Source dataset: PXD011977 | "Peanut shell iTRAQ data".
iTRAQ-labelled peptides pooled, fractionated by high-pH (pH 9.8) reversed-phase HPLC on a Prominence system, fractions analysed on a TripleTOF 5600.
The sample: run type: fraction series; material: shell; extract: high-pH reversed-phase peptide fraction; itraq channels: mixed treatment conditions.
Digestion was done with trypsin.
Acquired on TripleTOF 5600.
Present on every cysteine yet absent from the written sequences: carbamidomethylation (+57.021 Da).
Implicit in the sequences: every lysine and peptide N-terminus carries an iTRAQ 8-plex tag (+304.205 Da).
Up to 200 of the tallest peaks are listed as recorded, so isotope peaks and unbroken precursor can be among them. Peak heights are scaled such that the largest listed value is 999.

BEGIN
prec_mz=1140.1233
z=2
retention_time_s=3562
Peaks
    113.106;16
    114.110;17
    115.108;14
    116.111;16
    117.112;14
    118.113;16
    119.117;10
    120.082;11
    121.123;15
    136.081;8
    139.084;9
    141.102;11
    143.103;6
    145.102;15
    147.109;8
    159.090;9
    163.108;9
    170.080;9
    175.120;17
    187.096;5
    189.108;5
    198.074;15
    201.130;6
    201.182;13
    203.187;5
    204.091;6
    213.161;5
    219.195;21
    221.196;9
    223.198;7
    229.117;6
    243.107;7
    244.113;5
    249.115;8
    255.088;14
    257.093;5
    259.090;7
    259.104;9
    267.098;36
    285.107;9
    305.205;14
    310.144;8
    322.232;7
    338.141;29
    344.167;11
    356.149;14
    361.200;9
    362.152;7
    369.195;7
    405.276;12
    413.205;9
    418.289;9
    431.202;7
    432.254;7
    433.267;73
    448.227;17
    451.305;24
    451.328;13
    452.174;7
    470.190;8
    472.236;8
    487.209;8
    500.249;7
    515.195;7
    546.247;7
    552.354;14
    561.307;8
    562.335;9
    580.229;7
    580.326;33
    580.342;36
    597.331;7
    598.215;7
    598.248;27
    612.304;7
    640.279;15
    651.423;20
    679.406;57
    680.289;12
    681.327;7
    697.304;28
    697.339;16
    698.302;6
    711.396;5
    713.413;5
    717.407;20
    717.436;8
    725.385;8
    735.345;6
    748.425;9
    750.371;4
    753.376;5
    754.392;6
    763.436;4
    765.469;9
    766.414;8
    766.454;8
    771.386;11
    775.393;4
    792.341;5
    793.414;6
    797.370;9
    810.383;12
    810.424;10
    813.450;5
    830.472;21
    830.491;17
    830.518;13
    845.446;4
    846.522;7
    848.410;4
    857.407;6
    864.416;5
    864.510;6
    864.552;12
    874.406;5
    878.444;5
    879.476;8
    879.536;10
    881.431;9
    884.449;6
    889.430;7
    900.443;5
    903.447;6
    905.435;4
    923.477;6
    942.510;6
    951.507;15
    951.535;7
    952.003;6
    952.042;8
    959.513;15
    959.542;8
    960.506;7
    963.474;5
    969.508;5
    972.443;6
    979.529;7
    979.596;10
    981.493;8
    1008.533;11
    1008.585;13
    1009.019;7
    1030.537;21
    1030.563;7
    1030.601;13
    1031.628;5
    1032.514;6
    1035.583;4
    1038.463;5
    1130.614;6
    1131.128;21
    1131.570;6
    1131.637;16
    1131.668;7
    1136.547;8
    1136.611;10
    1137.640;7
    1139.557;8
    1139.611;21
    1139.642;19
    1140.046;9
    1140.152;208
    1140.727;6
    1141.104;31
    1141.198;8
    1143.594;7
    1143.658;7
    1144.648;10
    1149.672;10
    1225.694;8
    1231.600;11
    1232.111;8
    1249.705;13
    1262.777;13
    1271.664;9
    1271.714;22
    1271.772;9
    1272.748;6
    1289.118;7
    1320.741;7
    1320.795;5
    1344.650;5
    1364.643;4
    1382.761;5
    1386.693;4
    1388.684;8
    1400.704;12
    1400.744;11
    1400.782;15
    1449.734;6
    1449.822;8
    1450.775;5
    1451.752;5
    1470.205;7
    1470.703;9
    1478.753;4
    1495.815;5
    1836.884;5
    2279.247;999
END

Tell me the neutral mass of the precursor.
First m/z − 1.00728, then × 2: 2278.232 Da.

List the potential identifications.
  QFVSLEQLAELGVLSWR (0.99)

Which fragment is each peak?
113.106 -> tag reporter, 114.110 -> tag reporter, 115.108 -> tag reporter, 116.111 -> tag reporter, 117.112 -> tag reporter, 118.113 -> tag reporter, 119.117 -> tag reporter, 159.090 -> imm. W, 175.120 -> y1, 344.167 -> y2-17, 361.200 -> y2, 405.276 -> a1, 431.202 -> y3-17, 433.267 -> b1, 448.227 -> y3, 552.354 -> a2, 561.307 -> y4, 562.335 -> b2-18, 580.342 -> b2, 651.423 -> a3, 679.406 -> b3, 717.407 -> y6, 748.425 -> b4-18, 766.454 -> b4, 813.450 -> y7-17, 830.491 -> y7, 879.536 -> b5, 942.510 -> y8-17, 959.513 -> y8, 1008.585 -> b6, 1030.563 -> y9, 1131.128 -> prec-18^2, 1131.637 -> prec-18^2 13C, 1136.611 -> b7, 1143.658 -> y10, 1249.705 -> b8, 1271.714 -> y11, 1320.741 -> b9, 1382.761 -> y12-18, 1400.744 -> y12, 1495.815 -> y13-18

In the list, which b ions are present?
b1, b2, b3, b4, b5, b6, b7, b8 and b9.

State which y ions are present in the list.
y1, y2, y3, y4, y6, y7, y8, y9, y10, y11 and y12.